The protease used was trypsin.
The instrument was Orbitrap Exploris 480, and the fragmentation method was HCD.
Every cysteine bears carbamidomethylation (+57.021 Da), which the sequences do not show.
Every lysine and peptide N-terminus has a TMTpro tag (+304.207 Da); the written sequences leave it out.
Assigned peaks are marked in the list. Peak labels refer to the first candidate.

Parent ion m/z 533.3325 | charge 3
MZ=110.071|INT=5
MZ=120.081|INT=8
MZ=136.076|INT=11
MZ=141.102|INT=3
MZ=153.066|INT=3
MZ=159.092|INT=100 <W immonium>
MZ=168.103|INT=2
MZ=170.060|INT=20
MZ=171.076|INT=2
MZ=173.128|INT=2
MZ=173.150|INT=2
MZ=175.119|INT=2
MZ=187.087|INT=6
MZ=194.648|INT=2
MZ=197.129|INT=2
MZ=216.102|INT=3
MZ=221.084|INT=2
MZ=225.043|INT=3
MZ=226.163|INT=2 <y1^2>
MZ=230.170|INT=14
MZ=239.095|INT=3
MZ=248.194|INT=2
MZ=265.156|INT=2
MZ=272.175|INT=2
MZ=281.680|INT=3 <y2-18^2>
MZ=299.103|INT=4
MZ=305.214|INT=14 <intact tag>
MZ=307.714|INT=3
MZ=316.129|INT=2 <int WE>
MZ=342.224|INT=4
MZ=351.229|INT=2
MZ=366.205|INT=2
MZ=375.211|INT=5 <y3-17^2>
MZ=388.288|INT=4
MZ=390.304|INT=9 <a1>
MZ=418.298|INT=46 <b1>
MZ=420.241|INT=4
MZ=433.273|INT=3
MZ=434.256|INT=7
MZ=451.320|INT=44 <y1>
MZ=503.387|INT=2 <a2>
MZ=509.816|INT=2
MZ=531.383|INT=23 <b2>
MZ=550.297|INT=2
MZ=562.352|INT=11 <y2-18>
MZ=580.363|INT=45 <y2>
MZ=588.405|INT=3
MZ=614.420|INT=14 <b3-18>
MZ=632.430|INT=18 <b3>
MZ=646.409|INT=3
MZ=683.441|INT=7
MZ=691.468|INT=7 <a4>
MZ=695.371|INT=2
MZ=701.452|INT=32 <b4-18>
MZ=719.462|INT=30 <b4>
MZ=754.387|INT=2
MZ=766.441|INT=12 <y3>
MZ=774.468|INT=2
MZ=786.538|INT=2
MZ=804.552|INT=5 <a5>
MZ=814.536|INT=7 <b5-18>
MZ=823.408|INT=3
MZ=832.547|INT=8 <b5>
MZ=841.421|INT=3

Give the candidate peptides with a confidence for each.
LLTSLWEK
Match confidence: 99%

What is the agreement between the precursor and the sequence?
m/z (calc) = 533.3318; error = +1.3 ppm.

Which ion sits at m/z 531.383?
m/z 531.383 = b2; the first 2 residues (LL), charge 1+.